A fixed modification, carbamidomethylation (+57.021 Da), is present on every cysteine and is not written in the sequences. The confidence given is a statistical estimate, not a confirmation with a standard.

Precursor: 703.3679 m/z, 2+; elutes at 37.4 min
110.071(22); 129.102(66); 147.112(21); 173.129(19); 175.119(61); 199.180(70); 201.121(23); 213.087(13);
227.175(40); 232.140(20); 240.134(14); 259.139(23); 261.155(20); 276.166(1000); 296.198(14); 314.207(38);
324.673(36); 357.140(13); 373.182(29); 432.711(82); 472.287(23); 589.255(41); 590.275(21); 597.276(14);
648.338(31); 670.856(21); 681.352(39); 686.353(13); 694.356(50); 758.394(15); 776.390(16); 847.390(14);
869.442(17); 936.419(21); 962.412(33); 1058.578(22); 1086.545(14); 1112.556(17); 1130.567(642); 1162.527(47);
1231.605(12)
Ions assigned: 175.12 -> y1, 276.17 -> y2, 648.34 -> y5, 432.71 -> y7(2+), 227.18 -> b2, 314.21 -> b3, 758.39 -> b7, 1130.57 -> b10, 1231.61 -> b11, 259.14 -> y2-17, 373.18 -> y3-18, 847.39 -> y7-17, 962.41 -> y8-17, 1162.53 -> y10-17, 296.20 -> b3-18, 1112.56 -> b10-18, 199.18 -> a2, 694.36 -> parent-18(2+), 173.13 -> int. LS-28, 201.12 -> int. LS
Possible sequences:
1. LLSLDTDRTDTR | 99%
Modified residues: none; Calculated mass: 1404.7209 Da; Explained intensity: 82%; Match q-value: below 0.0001; Neutral mass: 1404.721 Da; Order taken from the database: L4-D5, T6-D7, R8-D10

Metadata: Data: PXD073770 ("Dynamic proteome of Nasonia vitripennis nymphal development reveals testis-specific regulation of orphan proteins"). The biological source of the sample is Nasonia vitripennis. Digestion: trypsin. Instrument used: Q Exactive HF.